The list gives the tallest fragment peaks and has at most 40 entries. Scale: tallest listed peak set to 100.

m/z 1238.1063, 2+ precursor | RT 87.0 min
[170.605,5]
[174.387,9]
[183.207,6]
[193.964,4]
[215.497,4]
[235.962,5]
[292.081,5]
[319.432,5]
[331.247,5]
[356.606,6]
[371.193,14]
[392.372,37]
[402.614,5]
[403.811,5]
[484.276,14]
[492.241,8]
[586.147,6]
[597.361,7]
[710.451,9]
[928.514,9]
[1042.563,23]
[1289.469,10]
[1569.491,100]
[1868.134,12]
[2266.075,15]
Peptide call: AGELILLLDDSDENWWLGSNSK - weak
Labelled peaks: b4 at 371.193, b5 at 484.276, y5 at 492.241, b6 at 597.361, b7 at 710.451

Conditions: Source species: Schistosoma mansoni. Experimental condition: material: esophageal fragment; time: adult, 45 days after mouse infection. The proteins had been digested by trypsin.